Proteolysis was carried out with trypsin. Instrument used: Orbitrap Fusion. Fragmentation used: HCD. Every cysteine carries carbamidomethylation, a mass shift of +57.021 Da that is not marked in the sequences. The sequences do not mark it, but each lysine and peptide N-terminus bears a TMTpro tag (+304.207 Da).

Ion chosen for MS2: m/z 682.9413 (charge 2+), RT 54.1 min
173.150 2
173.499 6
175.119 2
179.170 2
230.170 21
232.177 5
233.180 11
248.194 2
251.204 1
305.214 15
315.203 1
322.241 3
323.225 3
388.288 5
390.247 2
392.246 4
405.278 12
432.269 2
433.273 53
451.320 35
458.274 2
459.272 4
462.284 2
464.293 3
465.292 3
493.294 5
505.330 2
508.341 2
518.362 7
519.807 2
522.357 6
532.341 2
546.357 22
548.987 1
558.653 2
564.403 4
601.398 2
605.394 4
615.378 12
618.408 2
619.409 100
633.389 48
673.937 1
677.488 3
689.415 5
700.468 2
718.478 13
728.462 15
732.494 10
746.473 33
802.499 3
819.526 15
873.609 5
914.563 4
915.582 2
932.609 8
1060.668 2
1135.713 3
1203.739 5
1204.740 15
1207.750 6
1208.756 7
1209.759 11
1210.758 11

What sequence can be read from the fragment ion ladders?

The precursor ion (m/z 682.9413, charge 2+) has a neutral mass of 1363.868 Da.

y series (read from the C-terminus; start 19.018, water plus a proton):
y1 451.320: +432.302 = K(+304.21)
y2 522.357: +71.037 = A
y3 619.409: +97.052 = P
y4 732.494: +113.085 = L/I
y5 819.526: +87.032 = S
y6 932.609: +113.083 = L/I
Last y ion to whole peptide (MH+): 432.27 = Q with the terminal +304.21

Reading from the N-terminal end, the b series starts at a proton (1.007):
b1 433.273: +432.266 = Q with the terminal +304.21
b2 546.357: +113.084 = L/I
b3 633.389: +87.032 = S
b4 746.473: +113.084 = L/I
b6 914.563: +168.090 = tentatively A + P, order unknown
From the last b ion up to MH+ less water: 432.30 = K(+304.21)

The matched peptide reads QISLPAK and has a calculated mass of 1363.868 Da. The masses do not tell L from I, so that choice is not read from the ladders.

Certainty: confident, 99%
Labelled peaks:
- whole tag, 305.214
- a_1, 405.278
- b_1, 433.273
- y_1, 451.320
- y_2-NH3, 505.330
- a_2, 518.362
- y_2, 522.357
- b_2, 546.357
- y_3-H2O, 601.398
- a_3, 605.394
- b_3-H2O, 615.378
- y_3, 619.409
- b_3, 633.389
- precursor-H2O++, 673.937
- a_4, 718.478
- b_4-H2O, 728.462
- y_4, 732.494
- b_4, 746.473
- y_5-NH3, 802.499
- y_5, 819.526
- b_6, 914.563
- y_6-NH3, 915.582
- y_6, 932.609